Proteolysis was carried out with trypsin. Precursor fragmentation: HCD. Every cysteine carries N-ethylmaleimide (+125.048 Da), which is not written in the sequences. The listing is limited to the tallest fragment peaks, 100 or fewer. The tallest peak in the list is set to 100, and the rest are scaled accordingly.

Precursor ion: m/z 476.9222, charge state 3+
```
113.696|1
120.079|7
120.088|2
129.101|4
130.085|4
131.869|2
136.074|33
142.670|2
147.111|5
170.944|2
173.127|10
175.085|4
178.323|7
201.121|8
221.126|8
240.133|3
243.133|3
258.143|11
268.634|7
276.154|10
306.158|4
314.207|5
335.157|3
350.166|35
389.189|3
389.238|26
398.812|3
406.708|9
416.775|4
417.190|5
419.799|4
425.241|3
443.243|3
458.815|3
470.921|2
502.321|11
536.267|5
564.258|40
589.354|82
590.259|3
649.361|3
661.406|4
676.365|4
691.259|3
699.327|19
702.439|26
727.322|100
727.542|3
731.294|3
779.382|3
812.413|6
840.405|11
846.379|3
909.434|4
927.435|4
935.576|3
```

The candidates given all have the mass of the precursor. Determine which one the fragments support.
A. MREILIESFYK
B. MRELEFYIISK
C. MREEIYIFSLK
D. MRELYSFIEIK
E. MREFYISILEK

E, MREFYISILEK. A count of matched b and y ions gives 4 for A, 3 for B, 3 for C, 6 for D and 12 for E.

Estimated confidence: 99%
Identified fragments:
  120.079 imm. F
  129.101 y1-18
  130.085 y1-17
  136.074 imm. Y
  147.111 y1
  173.127 internal IS-28
  201.121 internal IS
  243.133 internal LE
  258.143 y2-18
  276.154 y2
  314.207 internal ISI
  389.238 y3
  417.190 b3
  470.921 prec-18^3+
  502.321 y4
  536.267 a4
  564.258 b4
  589.354 y5
  649.361 y10^2+
  699.327 a5
  702.439 y6
  727.322 b5
  812.413 a6
  840.405 b6
  909.434 b7-18
  927.435 b7